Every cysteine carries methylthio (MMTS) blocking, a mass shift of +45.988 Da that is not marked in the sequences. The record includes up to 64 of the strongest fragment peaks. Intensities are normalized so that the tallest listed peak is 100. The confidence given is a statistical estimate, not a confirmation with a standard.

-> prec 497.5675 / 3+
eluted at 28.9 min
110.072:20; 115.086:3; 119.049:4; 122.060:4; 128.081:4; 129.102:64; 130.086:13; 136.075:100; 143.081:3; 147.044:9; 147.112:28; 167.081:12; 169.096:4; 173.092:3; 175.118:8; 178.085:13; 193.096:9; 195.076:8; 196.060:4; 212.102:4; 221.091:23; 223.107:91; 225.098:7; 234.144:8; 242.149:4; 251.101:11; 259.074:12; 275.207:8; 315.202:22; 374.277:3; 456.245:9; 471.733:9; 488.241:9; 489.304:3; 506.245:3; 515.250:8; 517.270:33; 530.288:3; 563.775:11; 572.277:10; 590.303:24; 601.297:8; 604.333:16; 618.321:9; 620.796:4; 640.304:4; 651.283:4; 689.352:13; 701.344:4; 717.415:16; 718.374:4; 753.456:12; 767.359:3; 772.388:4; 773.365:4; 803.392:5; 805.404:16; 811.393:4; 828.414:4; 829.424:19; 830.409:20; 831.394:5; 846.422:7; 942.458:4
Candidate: SYNPSHSQPSATSK
Match probability: 0.99
Chemical formula: C62H95N19O24
Error: +0.6 ppm
Bonds covered: 8 of 13
Protein match: DNA mismatch repair protein MSH6 (MSH6, Q03834)
Residues: 252-265
Organism: Saccharomyces cerevisiae
Observed mass: 1489.681 Da
Residues the ladder does not order: S1-Y2, Q8-T12
Annotated peaks: y1 = 147.112 | y2 = 234.144 | y7 = 718.374 | y8 = 805.404 | y9 = 942.458 | y9^2 = 471.733 | y10^2 = 515.250 | y11^2 = 563.775 | y12^2 = 620.796 | b2 = 251.101 | y1-H2O = 129.102 | y1-NH3 = 130.086 | y7-NH3 = 701.344 | y10-H2O^2 = 506.245 | a2 = 223.107 | int. AT = 173.092 | int. NP = 212.102 | int. SH = 225.098 | H immonium = 110.072 | Y immonium = 136.075

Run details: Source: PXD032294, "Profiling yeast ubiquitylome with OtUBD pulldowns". Sample organism: Saccharomyces cerevisiae. Experimental condition: material: whole cell lysate, affinity pulldown eluate; medium: YPD; time: mid-exponential phase. Enzymatic digestion was performed using trypsin. Mass spectrometer: Q Exactive.